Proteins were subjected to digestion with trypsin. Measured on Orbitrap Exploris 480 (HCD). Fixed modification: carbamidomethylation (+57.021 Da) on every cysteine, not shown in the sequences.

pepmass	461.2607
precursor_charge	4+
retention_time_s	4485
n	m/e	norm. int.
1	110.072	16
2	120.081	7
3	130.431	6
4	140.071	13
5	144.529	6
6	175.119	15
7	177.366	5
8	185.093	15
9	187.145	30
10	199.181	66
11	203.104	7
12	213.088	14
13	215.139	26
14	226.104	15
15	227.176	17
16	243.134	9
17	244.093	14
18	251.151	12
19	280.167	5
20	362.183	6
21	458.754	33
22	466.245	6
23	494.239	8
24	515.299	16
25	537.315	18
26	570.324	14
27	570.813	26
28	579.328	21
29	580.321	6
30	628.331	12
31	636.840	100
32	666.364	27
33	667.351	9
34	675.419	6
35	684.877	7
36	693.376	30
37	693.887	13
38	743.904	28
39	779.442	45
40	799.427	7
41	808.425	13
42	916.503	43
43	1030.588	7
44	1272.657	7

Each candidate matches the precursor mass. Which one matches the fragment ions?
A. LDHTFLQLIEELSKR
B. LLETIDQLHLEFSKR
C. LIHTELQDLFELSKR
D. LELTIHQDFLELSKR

B fits best.

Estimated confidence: firm, 99%
Labelled peaks: 636.840 [y10++] | 199.181 [a2] | 779.442 [y6] | 916.503 [y7] | 458.754 [y7++] | 187.145 [int TI-CO] | 693.376 [y11++] | 743.904 [y12++] | 666.364 [y5] | 215.139 [int TI] | 570.813 [y9-NH3++] | 579.328 [y9++] | 537.315 [y4] | 227.176 [b2] | 110.072 [immonium H] | 515.299 [y8++] | 175.119 [y1] | 244.093 [int DQ] | 570.324 [y9-H2O++] | 808.425 [y13++] | 251.151 [int LH] | 628.331 [y10-NH3++] | 243.134 [int LE] | 494.239 [int DQLH] | 799.427 [y13-H2O++] | 684.877 [y11-NH3++] | 120.081 [immonium F] | 1272.657 [y10] | 580.321 [b10-NH3++]